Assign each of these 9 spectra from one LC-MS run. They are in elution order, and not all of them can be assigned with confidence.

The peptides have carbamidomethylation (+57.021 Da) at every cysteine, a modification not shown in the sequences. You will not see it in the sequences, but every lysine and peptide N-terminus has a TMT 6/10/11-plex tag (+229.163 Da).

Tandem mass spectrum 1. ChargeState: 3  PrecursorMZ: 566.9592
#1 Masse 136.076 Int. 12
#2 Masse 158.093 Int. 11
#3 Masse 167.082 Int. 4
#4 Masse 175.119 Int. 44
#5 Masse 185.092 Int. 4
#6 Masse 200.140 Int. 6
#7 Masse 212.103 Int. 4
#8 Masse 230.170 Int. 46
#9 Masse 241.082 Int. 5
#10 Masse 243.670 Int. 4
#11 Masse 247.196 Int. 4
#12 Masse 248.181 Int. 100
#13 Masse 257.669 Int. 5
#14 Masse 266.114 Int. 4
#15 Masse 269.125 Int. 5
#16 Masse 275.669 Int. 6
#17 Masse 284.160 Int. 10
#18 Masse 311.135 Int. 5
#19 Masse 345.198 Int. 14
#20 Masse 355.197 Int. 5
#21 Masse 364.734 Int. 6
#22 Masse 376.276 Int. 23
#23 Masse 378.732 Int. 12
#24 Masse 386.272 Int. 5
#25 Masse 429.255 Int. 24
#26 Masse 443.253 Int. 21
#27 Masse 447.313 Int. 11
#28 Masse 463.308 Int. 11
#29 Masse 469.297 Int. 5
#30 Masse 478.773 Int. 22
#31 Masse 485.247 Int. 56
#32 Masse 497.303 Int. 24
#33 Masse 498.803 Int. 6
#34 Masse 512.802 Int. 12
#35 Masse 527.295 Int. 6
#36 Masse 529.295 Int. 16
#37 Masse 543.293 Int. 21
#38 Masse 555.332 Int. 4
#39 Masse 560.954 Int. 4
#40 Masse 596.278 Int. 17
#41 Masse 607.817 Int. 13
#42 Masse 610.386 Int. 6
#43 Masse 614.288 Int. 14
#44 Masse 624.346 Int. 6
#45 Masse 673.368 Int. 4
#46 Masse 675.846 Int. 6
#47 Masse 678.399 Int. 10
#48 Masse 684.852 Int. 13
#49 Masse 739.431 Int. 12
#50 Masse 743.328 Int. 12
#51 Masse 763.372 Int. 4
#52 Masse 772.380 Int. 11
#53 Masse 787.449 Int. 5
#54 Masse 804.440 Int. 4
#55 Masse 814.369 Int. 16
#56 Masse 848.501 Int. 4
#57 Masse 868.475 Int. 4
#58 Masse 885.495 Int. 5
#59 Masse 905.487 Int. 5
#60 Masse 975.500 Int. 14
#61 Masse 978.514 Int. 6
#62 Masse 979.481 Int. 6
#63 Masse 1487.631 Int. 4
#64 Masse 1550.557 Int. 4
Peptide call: RQLEEAEEE[Dehydrated]AQR
ID confidence: 0.85
Molecular formula: C67[13C]4H116N21[15N]O26; Explained intensity: 48%; Protein match: Myosin-9 (MYH9, P35579); Position in protein: 1877-1888; Order taken from the database: L3-E4, E9-Q11
Peaks accounted for:
y1 +R: 175.119
y4 +E[Dehydrated]AQ: 485.247
y5 +E: 614.288
y6 +E: 743.328
y7 +A: 814.369
b1 +R: 386.272
b2 2+ +Q: 257.669
b4 2+ +LE: 378.732
b5 +E: 885.495
b5 2+: 443.253
b6 2+ +A: 478.773
b7 2+ +E: 543.293
b8 2+ +E: 607.817
y1-NH3: 158.093
y5-H2O: 596.278
b2-NH3: 497.303
b3-NH3: 610.386
b4-NH3: 739.431
b5-NH3: 868.475
parent-H2O 3+: 560.954
int(EE[Dehydrated]): 241.082
int(E[Dehydrated]AQ): 311.135
tag ion: 230.170

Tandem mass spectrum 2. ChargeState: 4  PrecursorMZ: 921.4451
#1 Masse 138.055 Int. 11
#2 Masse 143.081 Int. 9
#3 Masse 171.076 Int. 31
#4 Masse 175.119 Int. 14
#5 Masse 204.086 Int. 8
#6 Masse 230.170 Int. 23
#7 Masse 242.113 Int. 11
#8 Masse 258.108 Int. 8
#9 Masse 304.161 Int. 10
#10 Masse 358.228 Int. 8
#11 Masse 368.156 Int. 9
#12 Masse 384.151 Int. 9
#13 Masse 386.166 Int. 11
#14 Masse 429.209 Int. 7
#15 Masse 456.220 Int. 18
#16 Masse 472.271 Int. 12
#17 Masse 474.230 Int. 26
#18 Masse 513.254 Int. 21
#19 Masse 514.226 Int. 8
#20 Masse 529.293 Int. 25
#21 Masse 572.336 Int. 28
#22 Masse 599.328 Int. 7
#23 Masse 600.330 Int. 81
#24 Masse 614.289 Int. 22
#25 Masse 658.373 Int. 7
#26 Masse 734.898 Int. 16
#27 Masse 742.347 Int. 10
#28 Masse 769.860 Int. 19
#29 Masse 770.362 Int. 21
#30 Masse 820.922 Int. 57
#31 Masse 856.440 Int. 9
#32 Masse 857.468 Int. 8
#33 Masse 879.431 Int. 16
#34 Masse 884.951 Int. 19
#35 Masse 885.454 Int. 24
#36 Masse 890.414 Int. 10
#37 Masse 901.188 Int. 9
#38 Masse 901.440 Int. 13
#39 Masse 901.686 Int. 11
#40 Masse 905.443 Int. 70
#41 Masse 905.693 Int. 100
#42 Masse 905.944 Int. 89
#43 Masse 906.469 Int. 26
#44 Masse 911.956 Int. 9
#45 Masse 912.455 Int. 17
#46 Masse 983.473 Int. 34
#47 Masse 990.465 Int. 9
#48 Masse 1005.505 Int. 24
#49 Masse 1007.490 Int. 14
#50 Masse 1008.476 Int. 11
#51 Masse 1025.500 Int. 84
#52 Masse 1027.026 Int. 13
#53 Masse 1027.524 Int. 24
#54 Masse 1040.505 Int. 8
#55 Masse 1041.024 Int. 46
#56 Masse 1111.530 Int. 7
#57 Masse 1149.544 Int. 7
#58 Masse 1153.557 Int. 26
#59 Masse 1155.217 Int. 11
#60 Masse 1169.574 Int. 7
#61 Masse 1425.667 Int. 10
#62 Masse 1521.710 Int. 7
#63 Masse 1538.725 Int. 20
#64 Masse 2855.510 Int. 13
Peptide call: GANGAPGNDGAKGDAGAP[Oxidation]GAP[Oxidation]GSQGAP[Oxidation]GLQGM[Oxidation]P[Oxidation]GER
ID confidence: 0.40
Peaks accounted for:
y1 +R: 175.119
y2 +E: 304.161
y4 +P[Oxidation]G: 474.230
b2 +GA: 358.228
b3 +N: 472.271
b4 +G: 529.293
b5 +A: 600.330
b9: 983.473
b11 +GA: 1111.530
b12 2+ +K: 734.898
b14 2+ +GD: 820.922
b15 2+ +A: 856.440
b16 2+ +G: 884.951
b19 2+ +AP[Oxidation]G: 1005.505
b20 2+ +A: 1041.024
b23 2+ +P[Oxidation]GS: 1169.574
y4-H2O: 456.220
y6-CH4SO: 614.289
y7-CH4SO: 742.347
y9-CH4SO: 912.455
y10-CH4SO: 1025.500
y12-CH4SO: 1153.557
y15-CH4SO: 1425.667
y16-CH4SO: 1538.725
b17-NH3 2+: 911.956
a5: 572.336
parent-CH4SO 4+: 905.443
int(GAP[Oxidation]): 242.113
int(P[Oxidation]GS): 258.108
int(PGND): 384.151
int(P[Oxidation]GSQ): 386.166
int(P[Oxidation]GSQGA): 514.226
tag ion: 230.170
b16 2+ iso1: 885.454
parent-CH4SO 4+ iso1: 905.693
parent-CH4SO 4+ iso2: 905.944

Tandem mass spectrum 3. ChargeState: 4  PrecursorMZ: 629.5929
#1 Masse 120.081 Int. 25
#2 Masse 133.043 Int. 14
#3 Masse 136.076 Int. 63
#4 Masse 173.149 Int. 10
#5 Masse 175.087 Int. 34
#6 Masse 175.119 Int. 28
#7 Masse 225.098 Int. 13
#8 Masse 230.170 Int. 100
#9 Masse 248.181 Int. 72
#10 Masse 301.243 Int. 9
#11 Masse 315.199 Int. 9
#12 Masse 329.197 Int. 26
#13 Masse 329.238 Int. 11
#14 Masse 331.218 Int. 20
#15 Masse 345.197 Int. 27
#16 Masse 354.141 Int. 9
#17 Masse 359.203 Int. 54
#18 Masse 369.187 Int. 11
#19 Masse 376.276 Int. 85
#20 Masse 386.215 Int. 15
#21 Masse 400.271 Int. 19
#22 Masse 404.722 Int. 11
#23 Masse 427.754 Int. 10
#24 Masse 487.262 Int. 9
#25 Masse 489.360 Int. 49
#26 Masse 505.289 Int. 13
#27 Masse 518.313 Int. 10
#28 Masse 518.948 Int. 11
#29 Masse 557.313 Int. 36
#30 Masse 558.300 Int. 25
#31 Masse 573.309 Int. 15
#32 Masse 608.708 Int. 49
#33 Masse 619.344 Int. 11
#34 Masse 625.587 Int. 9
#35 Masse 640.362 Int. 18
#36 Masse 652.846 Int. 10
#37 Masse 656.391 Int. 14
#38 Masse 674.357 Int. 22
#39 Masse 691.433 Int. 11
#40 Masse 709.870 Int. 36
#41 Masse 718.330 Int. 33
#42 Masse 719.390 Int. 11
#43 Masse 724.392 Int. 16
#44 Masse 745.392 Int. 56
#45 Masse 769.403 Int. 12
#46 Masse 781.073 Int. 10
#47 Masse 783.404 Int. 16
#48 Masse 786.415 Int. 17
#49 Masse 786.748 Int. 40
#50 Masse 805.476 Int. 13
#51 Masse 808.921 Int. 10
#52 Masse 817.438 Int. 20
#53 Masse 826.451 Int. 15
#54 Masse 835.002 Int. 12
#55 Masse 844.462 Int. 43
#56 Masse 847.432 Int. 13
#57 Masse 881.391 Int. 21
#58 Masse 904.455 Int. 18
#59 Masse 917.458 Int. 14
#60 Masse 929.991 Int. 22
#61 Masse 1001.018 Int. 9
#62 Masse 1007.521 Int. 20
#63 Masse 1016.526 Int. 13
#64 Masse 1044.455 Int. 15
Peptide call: DVGRPQPGRENFQNW[Oxidation]LK
ID confidence: 0.35
Peaks accounted for:
y1 +K: 376.276
y2 +L: 489.360
y3 +W[Oxidation]: 691.433
y4 +N: 805.476
y11 2+: 817.438
y13 2+ +PQ: 929.991
y16 3+ +VGR: 724.392
b1 +D: 345.197
b4 2+ +VGR: 329.197
y11-NH3 2+: 808.921
b4-NH3: 640.362
b10-NH3 2+: 652.846
b11-NH3 2+: 709.870
b12-NH3 2+: 783.404
b13-NH3 2+: 847.432
b14-NH3 2+: 904.455
immonium F: 120.081
tag ion: 230.170

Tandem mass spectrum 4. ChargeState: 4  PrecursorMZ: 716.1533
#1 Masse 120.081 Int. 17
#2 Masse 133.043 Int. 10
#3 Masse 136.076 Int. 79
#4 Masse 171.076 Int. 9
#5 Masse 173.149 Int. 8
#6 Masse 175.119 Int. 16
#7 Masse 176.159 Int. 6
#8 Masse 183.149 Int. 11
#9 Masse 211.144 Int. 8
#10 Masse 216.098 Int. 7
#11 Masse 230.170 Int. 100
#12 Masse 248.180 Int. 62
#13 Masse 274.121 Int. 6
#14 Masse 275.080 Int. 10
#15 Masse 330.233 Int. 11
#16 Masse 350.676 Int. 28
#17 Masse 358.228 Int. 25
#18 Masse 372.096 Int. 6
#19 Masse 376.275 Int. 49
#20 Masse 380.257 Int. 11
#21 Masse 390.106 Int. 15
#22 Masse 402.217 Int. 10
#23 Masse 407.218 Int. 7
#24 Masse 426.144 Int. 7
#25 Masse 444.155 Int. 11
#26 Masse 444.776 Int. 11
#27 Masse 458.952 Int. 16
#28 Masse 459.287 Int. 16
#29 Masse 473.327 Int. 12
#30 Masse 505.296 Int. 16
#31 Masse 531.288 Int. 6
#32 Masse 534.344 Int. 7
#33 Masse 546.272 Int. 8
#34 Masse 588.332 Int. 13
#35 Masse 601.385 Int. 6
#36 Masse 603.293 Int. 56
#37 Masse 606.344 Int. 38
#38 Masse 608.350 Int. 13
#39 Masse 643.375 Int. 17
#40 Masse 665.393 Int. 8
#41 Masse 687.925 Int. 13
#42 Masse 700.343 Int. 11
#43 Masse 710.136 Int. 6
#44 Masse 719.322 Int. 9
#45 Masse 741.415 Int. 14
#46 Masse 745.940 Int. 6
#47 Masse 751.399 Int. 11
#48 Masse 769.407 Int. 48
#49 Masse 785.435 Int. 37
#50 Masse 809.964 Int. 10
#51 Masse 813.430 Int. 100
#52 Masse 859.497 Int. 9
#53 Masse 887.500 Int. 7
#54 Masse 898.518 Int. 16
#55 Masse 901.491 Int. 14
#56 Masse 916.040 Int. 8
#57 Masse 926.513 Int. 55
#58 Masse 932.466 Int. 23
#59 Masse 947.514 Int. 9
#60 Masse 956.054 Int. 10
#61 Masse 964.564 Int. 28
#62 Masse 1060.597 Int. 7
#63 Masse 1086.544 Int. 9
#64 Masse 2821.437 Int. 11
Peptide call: QFTYYPLVEDKEEVQRK at M+2
ID confidence: 0.99
Molecular formula: C123[13C]12H210N27[15N]3O37; Explained intensity: 48%; Protein match: Nuclear factor NF-kappa-B p100 subunit (NFKB2, Q00653); Position in protein: 322-338; Order taken from the database: E9-D10, K11-E12, V14-R16
Peaks accounted for:
y1 +K: 376.275
y4 2+ +VQR: 380.257
y5 2+ +E: 444.776
y7 2+ +KE: 687.925
y7 3+: 458.952
y9 2+ +ED: 809.964
y10 2+ +V: 859.497
y11 2+ +L: 916.040
y12 2+ +P: 964.564
y12 3+: 643.375
b1 +Q: 358.228
b2 +F: 505.296
b3 +T: 606.344
b4 +Y: 769.407
b5 +Y: 932.466
y12-NH3 2+: 956.054
b3-H2O: 588.332
b4-H2O: 751.399
a1: 330.233
a4: 741.415
immonium F: 120.081
immonium Y: 136.076
tag ion: 230.170
y7 3+ iso1: 459.287

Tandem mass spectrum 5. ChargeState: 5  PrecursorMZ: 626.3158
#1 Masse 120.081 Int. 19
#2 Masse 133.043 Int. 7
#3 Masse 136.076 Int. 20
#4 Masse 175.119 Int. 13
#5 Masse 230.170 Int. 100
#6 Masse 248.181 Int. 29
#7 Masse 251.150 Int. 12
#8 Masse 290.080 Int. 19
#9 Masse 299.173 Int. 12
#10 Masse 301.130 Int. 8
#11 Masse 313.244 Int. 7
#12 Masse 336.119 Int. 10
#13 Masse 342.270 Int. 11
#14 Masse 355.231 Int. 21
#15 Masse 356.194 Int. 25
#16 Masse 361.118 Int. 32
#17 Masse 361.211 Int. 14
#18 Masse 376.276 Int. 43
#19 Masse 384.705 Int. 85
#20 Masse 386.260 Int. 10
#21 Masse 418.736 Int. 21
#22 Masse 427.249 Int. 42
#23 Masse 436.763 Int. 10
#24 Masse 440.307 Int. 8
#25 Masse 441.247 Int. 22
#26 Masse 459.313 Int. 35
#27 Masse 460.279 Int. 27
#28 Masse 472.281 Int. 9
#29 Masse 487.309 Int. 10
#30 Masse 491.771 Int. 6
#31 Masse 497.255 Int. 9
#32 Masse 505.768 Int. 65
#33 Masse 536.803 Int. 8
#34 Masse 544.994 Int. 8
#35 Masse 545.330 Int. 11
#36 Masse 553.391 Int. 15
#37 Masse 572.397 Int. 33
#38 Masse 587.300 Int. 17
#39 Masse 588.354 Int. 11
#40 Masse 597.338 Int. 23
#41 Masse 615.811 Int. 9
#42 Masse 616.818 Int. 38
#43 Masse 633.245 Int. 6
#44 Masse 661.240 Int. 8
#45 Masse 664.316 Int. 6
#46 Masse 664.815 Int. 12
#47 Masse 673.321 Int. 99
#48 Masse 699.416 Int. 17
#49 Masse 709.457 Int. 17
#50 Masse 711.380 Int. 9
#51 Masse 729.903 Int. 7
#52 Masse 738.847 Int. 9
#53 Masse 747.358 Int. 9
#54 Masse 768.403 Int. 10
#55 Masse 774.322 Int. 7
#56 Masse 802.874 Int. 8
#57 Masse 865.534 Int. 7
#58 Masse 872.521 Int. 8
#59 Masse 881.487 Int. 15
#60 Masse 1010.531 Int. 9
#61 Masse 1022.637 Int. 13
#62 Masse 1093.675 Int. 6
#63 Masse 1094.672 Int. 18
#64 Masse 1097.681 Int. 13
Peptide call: MVHNGIEYGDMQLICEAYHLM[Oxidation]K at M+1
ID confidence: 0.90
Molecular formula: C131[13C]8H218N32[15N]2O39S4; Explained intensity: 68%; Protein match: 6-phosphogluconate dehydrogenase, decarboxylating (PGD, P52209); Position in protein: 185-206; Order taken from the database: L13-M21
Peaks accounted for:
y1 +K: 376.276
b1 +M: 361.211
b2 +V: 460.279
b3 +H: 597.338
b3 2+: 299.173
b4 +N: 711.380
b4 2+: 356.194
b5 +G: 768.403
b5 2+: 384.705
b6 +I: 881.487
b6 2+: 441.247
b7 +E: 1010.531
b7 2+: 505.768
b8 2+ +Y: 587.300
b9 2+ +G: 615.811
b10 2+ +D: 673.321
b11 2+ +M: 738.847
b12 2+ +Q: 802.874
y2-CH4SO: 459.313
y3-CH4SO: 572.397
y4-CH4SO: 709.457
y5-CH4SO: 872.521
b7-NH3 2+: 497.255
b10-H2O 2+: 664.316
b10-NH3 2+: 664.815
int(HL): 251.150
int(CE): 290.080
int(YH): 301.130
int(YGD): 336.119
int(QLI): 355.231
int(CEA): 361.118
immonium C(cam): 133.043
immonium Y: 136.076
tag ion: 230.170

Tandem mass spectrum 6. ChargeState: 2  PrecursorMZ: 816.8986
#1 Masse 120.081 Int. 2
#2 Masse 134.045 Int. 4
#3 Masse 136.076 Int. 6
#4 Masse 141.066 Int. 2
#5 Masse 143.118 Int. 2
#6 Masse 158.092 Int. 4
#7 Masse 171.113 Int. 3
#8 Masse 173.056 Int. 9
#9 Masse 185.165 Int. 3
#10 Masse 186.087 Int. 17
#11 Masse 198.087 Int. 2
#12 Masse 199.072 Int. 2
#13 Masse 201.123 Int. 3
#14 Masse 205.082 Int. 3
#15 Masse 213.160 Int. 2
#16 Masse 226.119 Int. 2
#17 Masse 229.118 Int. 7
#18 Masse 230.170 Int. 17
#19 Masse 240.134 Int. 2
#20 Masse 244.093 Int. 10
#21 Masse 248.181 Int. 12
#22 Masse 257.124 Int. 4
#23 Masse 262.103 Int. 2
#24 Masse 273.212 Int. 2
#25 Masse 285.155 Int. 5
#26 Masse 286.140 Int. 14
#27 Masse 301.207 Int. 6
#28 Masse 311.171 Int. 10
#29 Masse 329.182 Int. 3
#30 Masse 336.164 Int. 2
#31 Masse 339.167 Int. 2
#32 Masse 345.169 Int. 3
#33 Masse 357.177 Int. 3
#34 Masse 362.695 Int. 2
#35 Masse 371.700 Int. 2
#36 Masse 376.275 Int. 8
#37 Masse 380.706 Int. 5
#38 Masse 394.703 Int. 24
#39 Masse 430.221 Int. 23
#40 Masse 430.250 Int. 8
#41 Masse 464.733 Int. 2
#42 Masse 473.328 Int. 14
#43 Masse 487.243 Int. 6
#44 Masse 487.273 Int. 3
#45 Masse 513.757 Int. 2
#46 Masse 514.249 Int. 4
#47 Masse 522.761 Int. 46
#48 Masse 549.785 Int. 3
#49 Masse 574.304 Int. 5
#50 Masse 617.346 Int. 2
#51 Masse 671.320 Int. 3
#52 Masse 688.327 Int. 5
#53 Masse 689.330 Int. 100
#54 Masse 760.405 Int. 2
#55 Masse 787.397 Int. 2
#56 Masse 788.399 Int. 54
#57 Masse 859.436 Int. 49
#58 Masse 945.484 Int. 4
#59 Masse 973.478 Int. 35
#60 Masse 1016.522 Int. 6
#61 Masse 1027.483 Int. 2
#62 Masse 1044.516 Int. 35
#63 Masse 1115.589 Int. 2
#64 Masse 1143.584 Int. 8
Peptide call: AEGSDVANAVLDGAD
ID confidence: 0.99
Molecular formula: C64[13C]4H110N17[15N]O28; Explained intensity: 68%; Protein match: Pyruvate kinase PKM (PKM, P14618); Position in protein: 343-357; Order taken from the database: L11-D12
Peaks accounted for:
y1 +D: 134.045
y2 +A: 205.082
y3 +G: 262.103
b1 +A: 301.207
b2 +E: 430.250
b3 +G: 487.273
b4 +S: 574.304
b5 +D: 689.330
b6 +V: 788.399
b7 +A: 859.436
b8 +N: 973.478
b9 +A: 1044.516
b10 +V: 1143.584
y3-H2O: 244.093
b5-H2O: 671.320
b9-NH3: 1027.483
a1: 273.212
a6: 760.405
a8: 945.484
a9: 1016.522
a10: 1115.589
int(VA-CO): 143.118
int(AN-CO): 158.092
int(VA): 171.113
int(DG): 173.056
int(VL-CO): 185.165
int(AN): 186.087
int(LD-CO): 201.123
int(VL): 213.160
int(LD): 229.118
int(ANA): 257.124
int(VAN): 285.155
int(DVA): 286.140
int(LDGA): 357.177
tag ion: 230.170

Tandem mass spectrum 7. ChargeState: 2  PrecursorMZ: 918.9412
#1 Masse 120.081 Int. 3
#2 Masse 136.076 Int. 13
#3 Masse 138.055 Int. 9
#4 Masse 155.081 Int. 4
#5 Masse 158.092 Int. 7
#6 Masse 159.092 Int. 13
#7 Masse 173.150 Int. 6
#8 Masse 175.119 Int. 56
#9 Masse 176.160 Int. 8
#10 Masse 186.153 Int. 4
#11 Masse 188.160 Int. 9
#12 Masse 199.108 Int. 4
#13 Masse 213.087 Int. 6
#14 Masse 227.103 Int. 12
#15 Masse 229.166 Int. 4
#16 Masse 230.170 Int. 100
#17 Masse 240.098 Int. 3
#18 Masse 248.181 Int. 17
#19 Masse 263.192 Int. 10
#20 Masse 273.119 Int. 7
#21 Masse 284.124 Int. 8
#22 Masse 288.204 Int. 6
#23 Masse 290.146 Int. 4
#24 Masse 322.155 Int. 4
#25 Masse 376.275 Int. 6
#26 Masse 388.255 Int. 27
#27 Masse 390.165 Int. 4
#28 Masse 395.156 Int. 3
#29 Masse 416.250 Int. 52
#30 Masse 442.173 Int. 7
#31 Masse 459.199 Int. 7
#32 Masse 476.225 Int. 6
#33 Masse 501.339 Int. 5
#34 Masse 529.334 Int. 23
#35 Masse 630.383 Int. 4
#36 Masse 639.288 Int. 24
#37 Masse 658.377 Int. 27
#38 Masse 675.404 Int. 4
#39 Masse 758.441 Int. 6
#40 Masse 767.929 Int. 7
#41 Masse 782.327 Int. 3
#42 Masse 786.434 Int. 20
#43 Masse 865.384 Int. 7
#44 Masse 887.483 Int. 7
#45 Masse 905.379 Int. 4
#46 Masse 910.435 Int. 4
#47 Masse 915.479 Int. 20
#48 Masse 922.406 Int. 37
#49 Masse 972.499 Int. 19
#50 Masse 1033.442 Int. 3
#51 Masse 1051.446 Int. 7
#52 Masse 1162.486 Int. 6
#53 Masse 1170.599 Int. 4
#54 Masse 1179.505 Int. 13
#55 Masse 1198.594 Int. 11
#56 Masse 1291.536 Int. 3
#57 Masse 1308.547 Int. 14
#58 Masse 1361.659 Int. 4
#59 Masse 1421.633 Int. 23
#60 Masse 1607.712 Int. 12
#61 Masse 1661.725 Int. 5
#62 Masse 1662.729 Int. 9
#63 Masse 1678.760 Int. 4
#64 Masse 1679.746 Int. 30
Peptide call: WIEQEGPEYWDR
ID confidence: 0.99
Molecular formula: C82[13C]4H118N19[15N]O25; Explained intensity: 77%; Protein match: HLA class I histocompatibility antigen, B alpha chain (HLA-B, P01889); Position in protein: 75-86; Order taken from the database: P7-E8
Peaks accounted for:
y1 +R: 175.119
y2 +D: 290.146
y3 +W: 476.225
y4 +Y: 639.288
y6 +PE: 865.384
y7 +G: 922.406
y8 +E: 1051.446
y9 +Q: 1179.505
y10 +E: 1308.547
y11 +I: 1421.633
b1 +W: 416.250
b2 +I: 529.334
b3 +E: 658.377
b4 +Q: 786.434
b5 +E: 915.479
b6 +G: 972.499
b8 +PE: 1198.594
b9 +Y: 1361.659
y1-NH3: 158.092
y2-NH3: 273.119
y3-NH3: 459.199
y7-NH3: 905.379
y8-H2O: 1033.442
y9-NH3: 1162.486
a1: 388.255
a2: 501.339
a3: 630.383
a4: 758.441
a5: 887.483
a8: 1170.599
parent-NH3 2+: 910.435
int(GP): 155.081
int(PE-CO): 199.108
int(PE): 227.103
int(EGP): 284.124
int(PEY): 390.165
immonium Y: 136.076
immonium W: 159.092
tag ion: 230.170

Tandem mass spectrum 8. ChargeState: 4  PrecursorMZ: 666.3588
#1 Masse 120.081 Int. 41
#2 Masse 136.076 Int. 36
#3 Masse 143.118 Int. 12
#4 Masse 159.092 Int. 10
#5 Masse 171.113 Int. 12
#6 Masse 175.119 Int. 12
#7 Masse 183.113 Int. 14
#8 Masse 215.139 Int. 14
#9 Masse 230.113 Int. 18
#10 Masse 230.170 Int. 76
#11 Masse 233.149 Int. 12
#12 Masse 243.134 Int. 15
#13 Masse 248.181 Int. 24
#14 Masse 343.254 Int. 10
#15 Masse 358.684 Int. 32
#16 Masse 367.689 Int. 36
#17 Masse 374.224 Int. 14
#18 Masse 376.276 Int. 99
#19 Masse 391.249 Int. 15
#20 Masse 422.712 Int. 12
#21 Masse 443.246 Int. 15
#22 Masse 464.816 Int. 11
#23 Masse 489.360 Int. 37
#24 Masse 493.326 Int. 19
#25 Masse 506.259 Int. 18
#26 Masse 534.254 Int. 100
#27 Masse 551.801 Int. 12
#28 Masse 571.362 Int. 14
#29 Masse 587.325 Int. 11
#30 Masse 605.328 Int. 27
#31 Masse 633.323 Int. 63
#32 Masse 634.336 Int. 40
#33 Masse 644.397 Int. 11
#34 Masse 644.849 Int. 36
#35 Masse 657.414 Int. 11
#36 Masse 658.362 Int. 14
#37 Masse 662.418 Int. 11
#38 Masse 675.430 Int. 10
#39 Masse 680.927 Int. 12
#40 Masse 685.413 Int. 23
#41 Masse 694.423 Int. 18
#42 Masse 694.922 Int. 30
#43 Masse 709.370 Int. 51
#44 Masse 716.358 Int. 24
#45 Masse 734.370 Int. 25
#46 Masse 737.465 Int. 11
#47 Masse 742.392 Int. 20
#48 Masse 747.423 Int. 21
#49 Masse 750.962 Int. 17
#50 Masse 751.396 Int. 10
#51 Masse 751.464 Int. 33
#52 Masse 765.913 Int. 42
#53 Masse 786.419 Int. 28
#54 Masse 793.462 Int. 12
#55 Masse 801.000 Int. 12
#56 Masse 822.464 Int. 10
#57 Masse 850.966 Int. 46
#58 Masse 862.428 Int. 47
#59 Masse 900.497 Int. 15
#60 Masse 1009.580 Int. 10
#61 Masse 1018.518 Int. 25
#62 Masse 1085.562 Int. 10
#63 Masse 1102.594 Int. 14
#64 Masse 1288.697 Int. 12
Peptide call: GSCVTQVGLLESVYEMFRK at M+1
ID confidence: 0.99
Molecular formula: C112[13C]8H195N27[15N]2O34S2; Explained intensity: 60%; Protein match: DNA-dependent protein kinase catalytic subunit (PRKDC, P78527); Position in protein: 1789-1807; Order taken from the database: G1-S2, S12-V13, Y14-R18
Peaks accounted for:
y1 +K: 376.276
y6: 1102.594
y6 2+: 551.801
y8 +SV: 1288.697
y8 2+: 644.849
y9 2+ +E: 709.370
y10 2+ +L: 765.913
y12 2+ +GL: 850.966
y13 2+ +V: 900.497
b2 +GS: 374.224
b3 +C: 534.254
b4 +V: 633.323
b5 +T: 734.370
b6 +Q: 862.428
b8 +VG: 1018.518
y3-NH3: 662.418
y4-NH3: 793.462
y6-NH3: 1085.562
b5-H2O: 716.358
a3: 506.259
a4: 605.328
int(GL-CO): 143.118
int(GL): 171.113
int(LE-CO): 215.139
int(TQ): 230.113
int(LE): 243.134
immonium F: 120.081
immonium Y: 136.076
tag ion: 230.170

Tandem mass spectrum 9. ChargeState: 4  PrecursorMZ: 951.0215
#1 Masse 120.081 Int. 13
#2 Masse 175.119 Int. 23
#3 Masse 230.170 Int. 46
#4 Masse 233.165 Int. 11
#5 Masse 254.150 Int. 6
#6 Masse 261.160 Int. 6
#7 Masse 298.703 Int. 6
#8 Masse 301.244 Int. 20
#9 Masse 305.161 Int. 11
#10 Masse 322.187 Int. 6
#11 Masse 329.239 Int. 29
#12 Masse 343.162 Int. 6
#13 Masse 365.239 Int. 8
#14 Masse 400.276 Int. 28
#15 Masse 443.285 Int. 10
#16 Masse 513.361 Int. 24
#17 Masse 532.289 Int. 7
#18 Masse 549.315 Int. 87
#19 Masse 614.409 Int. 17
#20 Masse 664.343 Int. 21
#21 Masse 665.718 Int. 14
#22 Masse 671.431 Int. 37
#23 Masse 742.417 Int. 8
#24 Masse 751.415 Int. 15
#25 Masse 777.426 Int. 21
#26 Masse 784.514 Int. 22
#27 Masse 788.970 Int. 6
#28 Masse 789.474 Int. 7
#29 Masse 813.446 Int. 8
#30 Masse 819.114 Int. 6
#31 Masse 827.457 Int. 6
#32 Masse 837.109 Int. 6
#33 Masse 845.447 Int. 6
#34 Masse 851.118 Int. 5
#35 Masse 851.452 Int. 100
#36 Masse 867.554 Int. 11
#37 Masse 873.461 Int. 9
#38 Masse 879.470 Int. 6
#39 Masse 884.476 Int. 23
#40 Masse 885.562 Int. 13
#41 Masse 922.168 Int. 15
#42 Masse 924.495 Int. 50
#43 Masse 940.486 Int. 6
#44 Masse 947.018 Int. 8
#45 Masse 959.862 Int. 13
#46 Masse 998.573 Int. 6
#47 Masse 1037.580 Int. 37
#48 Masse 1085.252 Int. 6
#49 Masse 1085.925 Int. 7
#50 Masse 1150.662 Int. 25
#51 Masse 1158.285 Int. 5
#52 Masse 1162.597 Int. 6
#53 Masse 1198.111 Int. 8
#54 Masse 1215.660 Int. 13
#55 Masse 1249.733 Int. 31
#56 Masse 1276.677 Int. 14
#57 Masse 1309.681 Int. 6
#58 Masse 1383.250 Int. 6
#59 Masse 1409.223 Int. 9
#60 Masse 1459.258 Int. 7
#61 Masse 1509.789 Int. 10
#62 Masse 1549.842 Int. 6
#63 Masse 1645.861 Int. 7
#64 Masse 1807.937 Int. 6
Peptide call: ARVALTGLTVAEYFRDQEGQDVLLFIDNIFR at M+2
ID confidence: 0.85
Molecular formula: C170[13C]4H273N44[15N]O50; Explained intensity: 38%; Protein match: ATP synthase F(1) complex subunit beta, mitochondrial (ATP5F1B, P06576); Position in protein: 280-310; Order taken from the database: A1-E18, G19-D21, N28-I29
Peaks accounted for:
y1 +R: 175.119
y2 +F: 322.187
y4 +NI: 549.315
y5 +D: 664.343
y6 +I: 777.426
y7 +F: 924.495
y8 +L: 1037.580
y9 +L: 1150.662
y10 +V: 1249.733
y13 +GQD: 1549.842
y2-NH3: 305.161
y4-NH3: 532.289
int(QDV): 343.162
immonium F: 120.081
tag ion: 230.170

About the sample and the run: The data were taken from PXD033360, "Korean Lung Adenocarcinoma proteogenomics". Species sampled: Homo sapiens. Sample details: material: lung tissue; clinical group: never-smoker lung adenocarcinoma without EGFR or ALK alteration; extract: tryptic peptides, high-pH reversed-phase fraction, global proteome; fraction: 1. Digested with trypsin. Setup: Q Exactive, HCD.